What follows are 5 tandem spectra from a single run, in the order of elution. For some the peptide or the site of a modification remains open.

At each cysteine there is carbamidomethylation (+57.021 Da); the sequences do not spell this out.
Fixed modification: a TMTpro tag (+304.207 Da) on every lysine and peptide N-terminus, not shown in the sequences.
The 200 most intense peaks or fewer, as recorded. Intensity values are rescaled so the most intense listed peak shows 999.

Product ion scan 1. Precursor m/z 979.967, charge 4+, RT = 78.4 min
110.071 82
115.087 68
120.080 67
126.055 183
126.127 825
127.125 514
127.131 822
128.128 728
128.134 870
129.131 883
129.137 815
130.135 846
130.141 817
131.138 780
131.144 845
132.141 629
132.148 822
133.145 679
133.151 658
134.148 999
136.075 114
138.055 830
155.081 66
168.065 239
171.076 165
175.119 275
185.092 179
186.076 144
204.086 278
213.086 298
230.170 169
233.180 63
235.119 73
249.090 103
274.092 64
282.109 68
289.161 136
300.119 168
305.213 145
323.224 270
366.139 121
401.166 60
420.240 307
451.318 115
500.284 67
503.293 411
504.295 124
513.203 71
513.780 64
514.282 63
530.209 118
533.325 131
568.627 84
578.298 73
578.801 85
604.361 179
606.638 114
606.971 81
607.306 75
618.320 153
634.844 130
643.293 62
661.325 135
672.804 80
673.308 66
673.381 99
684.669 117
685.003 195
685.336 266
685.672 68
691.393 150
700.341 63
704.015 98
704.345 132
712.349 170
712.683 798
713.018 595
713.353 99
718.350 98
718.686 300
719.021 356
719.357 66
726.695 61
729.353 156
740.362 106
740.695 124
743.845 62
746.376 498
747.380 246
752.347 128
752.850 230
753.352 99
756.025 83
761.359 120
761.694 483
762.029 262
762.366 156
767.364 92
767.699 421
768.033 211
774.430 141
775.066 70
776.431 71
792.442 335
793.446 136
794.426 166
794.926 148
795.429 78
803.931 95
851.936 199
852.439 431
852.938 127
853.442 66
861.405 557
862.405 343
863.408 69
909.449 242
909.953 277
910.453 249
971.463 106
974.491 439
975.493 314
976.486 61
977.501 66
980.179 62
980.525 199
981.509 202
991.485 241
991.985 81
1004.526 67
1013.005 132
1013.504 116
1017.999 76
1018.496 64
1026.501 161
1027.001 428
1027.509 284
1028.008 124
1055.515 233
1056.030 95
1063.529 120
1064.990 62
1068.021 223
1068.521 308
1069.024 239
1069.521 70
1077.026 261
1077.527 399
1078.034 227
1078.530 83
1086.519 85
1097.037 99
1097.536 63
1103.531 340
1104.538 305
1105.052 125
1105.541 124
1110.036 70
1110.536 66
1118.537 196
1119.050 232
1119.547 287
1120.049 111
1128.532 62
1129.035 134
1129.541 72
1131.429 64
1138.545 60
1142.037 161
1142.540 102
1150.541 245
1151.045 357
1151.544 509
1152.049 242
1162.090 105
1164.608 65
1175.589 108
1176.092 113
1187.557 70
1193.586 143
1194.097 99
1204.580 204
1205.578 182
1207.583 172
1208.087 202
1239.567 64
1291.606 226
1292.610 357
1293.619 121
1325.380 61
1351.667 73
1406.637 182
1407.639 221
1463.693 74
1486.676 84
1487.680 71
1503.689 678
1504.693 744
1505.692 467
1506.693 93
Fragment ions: 175.119: y1, 289.161: y2, 503.293: y4, 618.320: y5, 746.376: y6, 861.405: y7, 974.491: y8, 1103.531: y9, 1204.580: y10, 1291.606: y11, 1406.637: y12, 1503.689: y13, 752.347: y13 2+, 420.240: b1, 533.325: b2, 604.361: b3, 691.393: b4, 792.442: b5, 513.780: b7 2+, 578.298: b8 2+, 634.844: b9 2+, 794.426: b11 2+, 851.936: b12 2+, 909.449: b13 2+, 606.638: b13 3+, 1026.501: b15 2+, 684.669: b15 3+, 1077.026: b16 2+, 718.350: b16 3+, 1150.541: b17 2+, 767.364: b17 3+, 729.353: y6-NH3, 1187.557: y10-NH3, 1486.676: y13-NH3, 673.381: b4-H2O, 774.430: b5-H2O, 1068.021: b16-H2O 2+, 1142.037: b17-NH3 2+, 185.092: internal-PD-CO, 213.086: internal-PD, 235.119: internal-PH, 249.090: internal-TM[Oxidation], 282.109: internal-PDS-H2O, 300.119: internal-PDS, 401.166: internal-PDST, 530.209: internal-PDSTE, 643.293: internal-PDSTEI, 110.071: imm H, 136.075: imm Y, 305.213: whole tag, 126.127: reporter, 127.125: reporter, 127.131: reporter, 128.128: reporter, 128.134: reporter, 129.131: reporter, 129.137: reporter, 130.135: reporter, 130.141: reporter, 131.138: reporter, 131.144: reporter, 132.141: reporter, 132.148: reporter, 133.145: reporter, 133.151: reporter, 134.148: reporter, 504.295: y4 isotope, 514.282: b7 2+ isotope, 578.801: b8 2+ isotope, 606.971: b13 3+ isotope, 607.306: b13 3+ 2nd isotope, 685.003: b15 3+ isotope, 685.336: b15 3+ 2nd isotope, 685.672: b15 3+ 3rd isotope, 718.686: b16 3+ isotope, 719.021: b16 3+ 2nd isotope, 719.357: b16 3+ 3rd isotope, 747.380: y6 isotope, 752.850: y13 2+ isotope, 753.352: y13 2+ 2nd isotope, 767.699: b17 3+ isotope, 768.033: b17 3+ 2nd isotope, 793.446: b5 isotope, 794.926: b11 2+ isotope, 795.429: b11 2+ 2nd isotope, 852.439: b12 2+ isotope, 852.938: b12 2+ 2nd isotope, 853.442: b12 2+ 3rd isotope, 862.405: y7 isotope, 863.408: y7 2nd isotope, 909.953: b13 2+ isotope, 910.453: b13 2+ 2nd isotope, 975.493: y8 isotope, 1027.001: b15 2+ isotope, 1027.509: b15 2+ 2nd isotope, 1028.008: b15 2+ 3rd isotope, 1068.521: b16-H2O 2+ isotope, 1069.024: b16-H2O 2+ 2nd isotope, 1069.521: b16-H2O 2+ 3rd isotope, 1077.527: b16 2+ isotope, 1078.034: b16 2+ 2nd isotope, 1078.530: b16 2+ 3rd isotope, 1104.538: y9 isotope, 1105.541: y9 2nd isotope, 1142.540: b17-NH3 2+ isotope, 1151.045: b17 2+ isotope, 1151.544: b17 2+ 2nd isotope, 1152.049: b17 2+ 3rd isotope, 1205.578: y10 isotope, 1292.610: y11 isotope, 1293.619: y11 2nd isotope, 1407.639: y12 isotope, 1487.680: y13-NH3 isotope, 1504.693: y13 isotope, 1505.692: y13 2nd isotope, 1506.693: y13 3rd isotope
Proposed sequence: DIASTPHELYRN[Deamidated]DYATM[Oxidation]LPDSTEIDQDTINR as its M+1 isotope (90%)
Source protein: Collagen alpha-2(VI) chain (COL6A2, P12110)
Protein positions: 203-233
Measured neutral mass: 3915.839 Da (M+1 peak)

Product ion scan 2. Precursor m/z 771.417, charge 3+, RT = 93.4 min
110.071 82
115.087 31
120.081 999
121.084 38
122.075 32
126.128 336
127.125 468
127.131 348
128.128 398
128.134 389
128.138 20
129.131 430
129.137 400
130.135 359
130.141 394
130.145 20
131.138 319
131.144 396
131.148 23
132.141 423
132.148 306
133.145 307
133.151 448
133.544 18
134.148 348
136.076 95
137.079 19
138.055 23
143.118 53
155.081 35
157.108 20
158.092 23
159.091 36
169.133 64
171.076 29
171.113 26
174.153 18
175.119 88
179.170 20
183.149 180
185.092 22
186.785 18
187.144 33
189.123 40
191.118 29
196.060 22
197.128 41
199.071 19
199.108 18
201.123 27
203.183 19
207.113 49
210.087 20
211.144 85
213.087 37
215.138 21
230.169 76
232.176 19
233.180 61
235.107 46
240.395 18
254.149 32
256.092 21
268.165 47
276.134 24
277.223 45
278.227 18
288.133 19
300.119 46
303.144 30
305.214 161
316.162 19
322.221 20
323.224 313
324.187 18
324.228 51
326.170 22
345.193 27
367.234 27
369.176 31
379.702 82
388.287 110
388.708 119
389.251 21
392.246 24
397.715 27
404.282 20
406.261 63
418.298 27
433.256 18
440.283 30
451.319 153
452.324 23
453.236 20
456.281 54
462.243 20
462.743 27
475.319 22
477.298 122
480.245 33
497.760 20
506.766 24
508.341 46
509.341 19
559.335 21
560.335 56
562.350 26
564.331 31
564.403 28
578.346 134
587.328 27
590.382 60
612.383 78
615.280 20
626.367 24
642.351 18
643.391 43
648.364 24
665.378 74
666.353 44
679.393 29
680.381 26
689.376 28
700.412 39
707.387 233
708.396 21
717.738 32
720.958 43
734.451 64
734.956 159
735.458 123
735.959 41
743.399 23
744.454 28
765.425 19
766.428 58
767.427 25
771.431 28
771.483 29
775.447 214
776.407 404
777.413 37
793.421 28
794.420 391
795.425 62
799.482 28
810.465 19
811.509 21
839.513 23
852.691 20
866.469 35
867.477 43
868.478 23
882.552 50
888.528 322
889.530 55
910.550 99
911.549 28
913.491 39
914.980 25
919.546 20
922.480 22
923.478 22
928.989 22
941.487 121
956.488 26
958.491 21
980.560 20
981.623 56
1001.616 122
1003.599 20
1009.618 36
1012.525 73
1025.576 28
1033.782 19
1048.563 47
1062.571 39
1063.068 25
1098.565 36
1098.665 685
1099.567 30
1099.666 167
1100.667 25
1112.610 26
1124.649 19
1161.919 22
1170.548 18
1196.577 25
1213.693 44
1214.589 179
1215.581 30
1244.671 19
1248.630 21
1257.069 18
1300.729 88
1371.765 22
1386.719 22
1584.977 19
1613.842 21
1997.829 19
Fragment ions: 189.123: y2, 456.281: y5, 612.383: y6, 775.447: y7, 888.528: y8, 1001.616: y9, 1098.665: y10, 1213.693: y11, 1300.729: y12, 1371.765: y13, 406.261: b1, 477.298: b2, 578.346: b3, 707.387: b4, 794.420: b5, 941.487: b6, 1012.525: b7, 1214.589: b9, 928.989: b14 2+, 1062.571: b17 2+, 171.113: y2-H2O, 642.351: y12-NH3 2+, 560.335: b3-H2O, 689.376: b4-H2O, 776.407: b5-H2O, 923.478: b6-H2O, 1196.577: b9-H2O, 679.393: a4, 766.428: a5, 913.491: a6, 169.133: internal-PV-CO, 183.149: internal-PI-CO, 185.092: internal-DP-CO, 197.128: internal-PV, 207.113: internal-SF-CO, 211.144: internal-PI, 213.087: internal-DP, 235.107: internal-SF, 268.165: internal-PVA, 300.119: internal-SDP, 324.228: internal-PIL, 326.170: internal-DPI, 367.234: internal-PVAV, 433.256: internal-LYR, 643.391: internal-PILYR, 120.081: imm F, 136.076: imm Y, 305.214: whole tag, 126.128: reporter, 127.125: reporter, 127.131: reporter, 128.128: reporter, 128.134: reporter, 128.138: reporter, 129.131: reporter, 129.137: reporter, 130.135: reporter, 130.141: reporter, 130.145: reporter, 131.138: reporter, 131.144: reporter, 131.148: reporter, 132.141: reporter, 132.148: reporter, 133.145: reporter, 133.151: reporter, 134.148: reporter, 121.084: imm F isotope, 137.079: imm Y isotope, 708.396: b4 isotope, 767.427: a5 isotope, 777.413: b5-H2O isotope, 795.425: b5 isotope, 889.530: y8 isotope, 1063.068: b17 2+ isotope, 1099.666: y10 isotope, 1100.667: y10 2nd isotope
Proposed sequence: TATESFASDPILYRPVAVA (99%)
Source protein: Pyruvate kinase PKM (PKM, P14618)
Protein positions: 93-111
Measured neutral mass: 2311.229 Da
Termini: one end was not made by the enzyme

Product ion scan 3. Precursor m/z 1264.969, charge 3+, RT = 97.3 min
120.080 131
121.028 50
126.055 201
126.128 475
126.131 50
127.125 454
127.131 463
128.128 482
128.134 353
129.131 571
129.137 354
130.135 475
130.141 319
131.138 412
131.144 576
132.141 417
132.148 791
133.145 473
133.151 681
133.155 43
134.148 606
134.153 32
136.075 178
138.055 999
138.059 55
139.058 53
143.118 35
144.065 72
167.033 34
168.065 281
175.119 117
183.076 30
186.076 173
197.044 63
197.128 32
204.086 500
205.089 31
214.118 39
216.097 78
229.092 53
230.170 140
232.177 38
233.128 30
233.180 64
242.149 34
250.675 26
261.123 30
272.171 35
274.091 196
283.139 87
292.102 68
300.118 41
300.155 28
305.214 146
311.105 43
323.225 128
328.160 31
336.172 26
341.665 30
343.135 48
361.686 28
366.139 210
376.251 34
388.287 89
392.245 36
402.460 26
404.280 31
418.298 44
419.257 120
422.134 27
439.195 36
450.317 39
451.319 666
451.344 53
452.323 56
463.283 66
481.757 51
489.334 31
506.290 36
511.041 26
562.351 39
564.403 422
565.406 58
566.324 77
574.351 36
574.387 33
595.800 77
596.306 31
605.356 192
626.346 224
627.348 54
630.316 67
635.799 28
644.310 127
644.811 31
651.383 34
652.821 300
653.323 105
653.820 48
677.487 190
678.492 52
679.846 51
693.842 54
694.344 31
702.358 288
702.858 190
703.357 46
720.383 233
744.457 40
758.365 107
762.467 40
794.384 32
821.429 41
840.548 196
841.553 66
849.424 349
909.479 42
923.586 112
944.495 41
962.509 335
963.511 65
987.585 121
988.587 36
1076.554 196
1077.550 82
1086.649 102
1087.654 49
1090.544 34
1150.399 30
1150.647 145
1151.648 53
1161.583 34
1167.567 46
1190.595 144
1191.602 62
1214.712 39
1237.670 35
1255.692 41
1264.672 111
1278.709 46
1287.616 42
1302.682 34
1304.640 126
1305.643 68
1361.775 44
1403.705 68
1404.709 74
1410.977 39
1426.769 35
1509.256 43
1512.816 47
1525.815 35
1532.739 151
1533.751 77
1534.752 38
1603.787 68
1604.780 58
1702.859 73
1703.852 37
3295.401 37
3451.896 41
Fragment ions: 451.319: y1, 564.403: y2, 677.487: y3, 840.548: y4, 987.585: y5, 1150.647: y6, 1278.709: y7, 1512.816: y9, 419.257: b1, 506.290: b2, 605.356: b3, 720.383: b4, 849.424: b5, 962.509: b6, 1076.554: b7, 1190.595: b8, 1304.640: b9, 1403.705: b10, 1532.739: b11, 1603.787: b12, 1702.859: b13, 923.586: y5-CH4SO, 1086.649: y6-CH4SO, 1214.712: y7-CH4SO, 1361.775: y8-CH4SO, 944.495: b6-H2O, 1287.616: b9-NH3, 821.429: a5, 300.155: internal-VEA, 328.160: internal-NNV, 343.135: internal-NNN, 439.195: internal-FQY, 120.080: imm F, 136.075: imm Y, 305.214: whole tag, 126.128: reporter, 126.131: reporter, 127.125: reporter, 127.131: reporter, 128.128: reporter, 128.134: reporter, 129.131: reporter, 129.137: reporter, 130.135: reporter, 130.141: reporter, 131.138: reporter, 131.144: reporter, 132.141: reporter, 132.148: reporter, 133.145: reporter, 133.151: reporter, 133.155: reporter, 134.148: reporter, 134.153: reporter, 452.323: y1 isotope, 565.406: y2 isotope, 678.492: y3 isotope, 841.553: y4 isotope, 963.511: b6 isotope, 988.587: y5 isotope, 1077.550: b7 isotope, 1087.654: y6-CH4SO isotope, 1151.648: y6 isotope, 1191.602: b8 isotope, 1305.643: b9 isotope, 1404.709: b10 isotope, 1533.751: b11 isotope, 1534.752: b11 2nd isotope, 1604.780: b12 isotope, 1703.852: b13 isotope
Proposed sequence: NSVDELNNNVEAVSQTSSSSFQYM[Oxidation]YLLK as its M+1 isotope (99%)
Source protein: Fibrinogen beta chain (FGB, P02675)
Protein positions: 125-152
Measured neutral mass: 3791.885 Da (M+1 peak)

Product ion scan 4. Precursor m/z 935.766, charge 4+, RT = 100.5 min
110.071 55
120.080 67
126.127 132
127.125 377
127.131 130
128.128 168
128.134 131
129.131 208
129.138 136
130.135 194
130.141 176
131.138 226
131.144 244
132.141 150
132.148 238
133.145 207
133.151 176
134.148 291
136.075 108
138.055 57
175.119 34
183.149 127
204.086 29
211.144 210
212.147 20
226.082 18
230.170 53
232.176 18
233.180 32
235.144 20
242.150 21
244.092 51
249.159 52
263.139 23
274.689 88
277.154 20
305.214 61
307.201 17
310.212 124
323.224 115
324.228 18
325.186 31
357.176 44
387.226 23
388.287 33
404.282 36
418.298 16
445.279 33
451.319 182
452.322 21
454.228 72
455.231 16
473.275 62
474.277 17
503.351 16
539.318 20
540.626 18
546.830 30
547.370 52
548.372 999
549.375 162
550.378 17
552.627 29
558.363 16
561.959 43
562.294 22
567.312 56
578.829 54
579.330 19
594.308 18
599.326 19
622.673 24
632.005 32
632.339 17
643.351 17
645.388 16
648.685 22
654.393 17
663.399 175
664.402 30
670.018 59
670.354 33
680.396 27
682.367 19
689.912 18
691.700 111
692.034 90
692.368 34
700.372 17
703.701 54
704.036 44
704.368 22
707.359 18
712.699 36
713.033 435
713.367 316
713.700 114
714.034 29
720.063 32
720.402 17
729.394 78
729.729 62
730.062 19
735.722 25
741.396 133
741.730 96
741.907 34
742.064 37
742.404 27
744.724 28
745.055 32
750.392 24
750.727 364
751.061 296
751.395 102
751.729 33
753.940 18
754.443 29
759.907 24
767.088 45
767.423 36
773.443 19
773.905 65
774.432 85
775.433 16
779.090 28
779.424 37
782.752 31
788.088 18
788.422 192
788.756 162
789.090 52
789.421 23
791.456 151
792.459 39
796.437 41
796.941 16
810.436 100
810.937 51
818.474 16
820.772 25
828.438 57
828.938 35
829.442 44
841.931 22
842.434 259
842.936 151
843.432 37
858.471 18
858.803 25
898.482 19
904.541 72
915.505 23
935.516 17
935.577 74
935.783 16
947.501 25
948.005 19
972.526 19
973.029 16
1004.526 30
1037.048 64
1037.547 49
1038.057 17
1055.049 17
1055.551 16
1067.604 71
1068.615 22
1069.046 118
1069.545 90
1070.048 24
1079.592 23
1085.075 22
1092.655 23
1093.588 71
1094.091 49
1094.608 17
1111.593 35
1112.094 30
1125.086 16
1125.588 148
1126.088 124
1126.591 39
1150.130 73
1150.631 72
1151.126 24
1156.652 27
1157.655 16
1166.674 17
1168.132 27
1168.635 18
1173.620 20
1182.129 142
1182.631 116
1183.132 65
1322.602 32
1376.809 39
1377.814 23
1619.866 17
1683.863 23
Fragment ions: 451.319: y1, 548.372: y2, 274.689: y2 2+, 663.399: y3, 791.456: y4, 904.541: y5, 1067.604: y6, 1166.674: y7, 1376.809: y9, 645.388: y3-H2O, 773.443: y4-H2O, 774.432: y4-NH3, 387.226: y4-H2O 2+, 680.396: y9-NH3 2+, 310.212: internal-PLV, 324.228: internal-LIP, 325.186: internal-PLN, 357.176: internal-LNE, 454.228: internal-PLNE, 473.275: internal-PLVY, 567.312: internal-PLNEL, 110.071: imm H, 120.080: imm F, 136.075: imm Y, 305.214: whole tag, 126.127: reporter, 127.125: reporter, 127.131: reporter, 128.128: reporter, 128.134: reporter, 129.131: reporter, 129.138: reporter, 130.135: reporter, 130.141: reporter, 131.138: reporter, 131.144: reporter, 132.141: reporter, 132.148: reporter, 133.145: reporter, 133.151: reporter, 134.148: reporter, 452.322: y1 isotope, 455.231: internal-PLNE isotope, 474.277: internal-PLVY isotope, 549.375: y2 isotope, 550.378: y2 2nd isotope, 664.402: y3 isotope, 775.433: y4-NH3 isotope, 792.459: y4 isotope, 1068.615: y6 isotope, 1377.814: y9 isotope
Proposed sequence: FRVVSM[Oxidation]DENFHPLNELIPLVYIQDPK as its M+2 isotope (80%); alternatively another sequence or form (20%)
Measured neutral mass: 3739.035 Da (M+2 peak)

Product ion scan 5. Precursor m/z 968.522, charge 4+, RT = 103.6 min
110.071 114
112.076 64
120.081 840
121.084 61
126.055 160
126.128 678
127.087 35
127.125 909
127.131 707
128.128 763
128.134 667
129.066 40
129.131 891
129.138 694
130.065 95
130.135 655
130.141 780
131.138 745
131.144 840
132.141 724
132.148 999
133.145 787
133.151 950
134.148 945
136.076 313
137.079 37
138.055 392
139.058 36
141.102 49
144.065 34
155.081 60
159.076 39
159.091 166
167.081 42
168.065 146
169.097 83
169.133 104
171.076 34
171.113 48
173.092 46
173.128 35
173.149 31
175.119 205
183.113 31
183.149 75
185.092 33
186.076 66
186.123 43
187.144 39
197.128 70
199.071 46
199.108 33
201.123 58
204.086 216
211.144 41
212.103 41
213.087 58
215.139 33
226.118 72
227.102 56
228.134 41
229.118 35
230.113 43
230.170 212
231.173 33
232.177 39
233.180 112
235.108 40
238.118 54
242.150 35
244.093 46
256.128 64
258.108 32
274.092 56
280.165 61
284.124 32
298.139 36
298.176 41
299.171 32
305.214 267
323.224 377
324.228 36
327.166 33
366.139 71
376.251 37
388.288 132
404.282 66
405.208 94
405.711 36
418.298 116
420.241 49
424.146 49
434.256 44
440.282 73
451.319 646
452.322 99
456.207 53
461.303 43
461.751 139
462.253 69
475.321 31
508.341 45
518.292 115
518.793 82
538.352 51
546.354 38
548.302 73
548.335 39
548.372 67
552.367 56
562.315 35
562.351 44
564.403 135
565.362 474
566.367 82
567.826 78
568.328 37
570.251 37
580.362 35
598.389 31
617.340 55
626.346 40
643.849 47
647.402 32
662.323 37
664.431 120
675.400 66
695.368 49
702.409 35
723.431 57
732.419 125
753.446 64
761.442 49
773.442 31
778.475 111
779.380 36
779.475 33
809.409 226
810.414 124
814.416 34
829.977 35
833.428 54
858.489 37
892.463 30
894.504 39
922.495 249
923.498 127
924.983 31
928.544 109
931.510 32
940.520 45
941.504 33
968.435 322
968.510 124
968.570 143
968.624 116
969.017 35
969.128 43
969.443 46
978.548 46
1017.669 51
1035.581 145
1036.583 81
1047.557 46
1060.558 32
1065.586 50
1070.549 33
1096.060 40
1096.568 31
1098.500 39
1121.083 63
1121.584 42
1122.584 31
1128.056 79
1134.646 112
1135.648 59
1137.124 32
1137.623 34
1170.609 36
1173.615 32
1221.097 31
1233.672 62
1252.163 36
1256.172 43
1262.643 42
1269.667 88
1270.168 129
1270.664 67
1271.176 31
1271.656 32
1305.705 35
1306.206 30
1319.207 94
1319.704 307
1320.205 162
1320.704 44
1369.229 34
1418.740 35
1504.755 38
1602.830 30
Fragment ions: 451.319: y1, 565.362: y2, 664.431: y3, 778.475: y4, 978.548: y6, 1065.586: y7, 1233.672: y9, 617.340: y9 2+, 420.241: b1, 548.302: b2, 695.368: b3, 809.409: b4, 922.495: b5, 1035.581: b6, 1134.646: b7, 1121.083: b16 2+, 1269.667: b19 2+, 1319.207: b20 2+, 548.335: y2-NH3, 647.402: y3-NH3, 761.442: y4-NH3, 894.504: a5, 212.103: internal-ASA-H2O, 230.113: internal-ASA, 238.118: internal-PAS-H2O, 256.128: internal-PAS, 280.165: internal-PSL-H2O, 298.176: internal-PSL, 327.166: internal-PASA, 456.207: internal-PASAE, 570.251: internal-PASAEN, 120.081: imm F, 159.091: imm W, 305.214: whole tag, 126.128: reporter, 127.125: reporter, 127.131: reporter, 128.128: reporter, 128.134: reporter, 129.131: reporter, 129.138: reporter, 130.135: reporter, 130.141: reporter, 131.138: reporter, 131.144: reporter, 132.141: reporter, 132.148: reporter, 133.145: reporter, 133.151: reporter, 134.148: reporter, 121.084: imm F isotope, 452.322: y1 isotope, 566.367: y2 isotope, 779.475: y4 isotope, 810.414: b4 isotope, 923.498: b5 isotope, 1036.583: b6 isotope, 1121.584: b16 2+ isotope, 1135.648: b7 isotope, 1270.168: b19 2+ isotope, 1270.664: b19 2+ 2nd isotope, 1271.176: b19 2+ 3rd isotope, 1319.704: b20 2+ isotope, 1320.205: b20 2+ 2nd isotope, 1320.704: b20 2+ 3rd isotope
Proposed sequence: DQFNLIVFSTEATQWRPSLVPASAENVNK as its M+1 isotope (99%)
Source protein: Inter-alpha-trypsin inhibitor heavy chain H4 (ITIH4, Q14624)
Protein positions: 308-336
Measured neutral mass: 3870.059 Da (M+1 peak)

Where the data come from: Sample origin: Homo sapiens. Protease: trypsin. Spectra were acquired by HCD fragmentation; the instrument was Orbitrap Exploris 480.